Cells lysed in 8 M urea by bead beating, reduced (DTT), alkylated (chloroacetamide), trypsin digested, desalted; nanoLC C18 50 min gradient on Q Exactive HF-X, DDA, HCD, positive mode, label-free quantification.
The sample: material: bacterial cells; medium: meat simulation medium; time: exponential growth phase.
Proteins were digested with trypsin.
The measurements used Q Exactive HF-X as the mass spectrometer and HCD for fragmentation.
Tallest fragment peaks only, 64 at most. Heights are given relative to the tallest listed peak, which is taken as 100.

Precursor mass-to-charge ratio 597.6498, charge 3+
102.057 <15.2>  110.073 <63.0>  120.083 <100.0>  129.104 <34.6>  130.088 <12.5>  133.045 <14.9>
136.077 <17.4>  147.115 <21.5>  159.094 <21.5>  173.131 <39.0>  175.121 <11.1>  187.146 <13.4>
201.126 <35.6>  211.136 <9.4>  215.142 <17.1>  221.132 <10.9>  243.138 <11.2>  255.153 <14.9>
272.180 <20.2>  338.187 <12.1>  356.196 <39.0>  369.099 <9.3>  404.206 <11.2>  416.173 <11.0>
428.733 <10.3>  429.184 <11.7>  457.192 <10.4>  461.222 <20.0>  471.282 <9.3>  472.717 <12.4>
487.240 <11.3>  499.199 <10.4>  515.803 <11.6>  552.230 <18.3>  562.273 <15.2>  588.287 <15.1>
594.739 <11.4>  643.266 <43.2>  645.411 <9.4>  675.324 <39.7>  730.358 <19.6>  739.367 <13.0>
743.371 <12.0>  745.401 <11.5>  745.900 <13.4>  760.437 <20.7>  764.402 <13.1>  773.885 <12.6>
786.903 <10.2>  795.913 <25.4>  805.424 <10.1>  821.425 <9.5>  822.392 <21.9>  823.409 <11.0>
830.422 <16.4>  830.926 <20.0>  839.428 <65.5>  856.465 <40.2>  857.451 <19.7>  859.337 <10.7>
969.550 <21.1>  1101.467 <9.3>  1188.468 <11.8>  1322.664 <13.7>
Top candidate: ISIQREELFSTMHSL
Match probability: 99%
PTMs: none
Chemical formula: C78H127N21O25S
Precursor error: +13.6 ppm
Backbone bonds with an ion: 11 of 14
Residues the ladder does not order: Q4-E7
Annotated peaks:
y3: 356.196
y4: 487.240
y5: 588.287
y6: 675.324
y7: 822.392
y12++: 739.367
y13++: 795.913
y14++: 839.428
b2: 201.126
b7: 856.465
b7++: 428.733
b8: 969.550
b13++: 786.903
b14++: 830.422
y3-H2O: 338.187
y12-H2O++: 730.358
b14-H2O++: 821.425
a2: 173.131
EL-CO internal: 215.142
EL internal: 243.138
STMH internal: 457.192
immonium E: 102.057
immonium H: 110.073
immonium F: 120.083
b14++ M+1: 830.926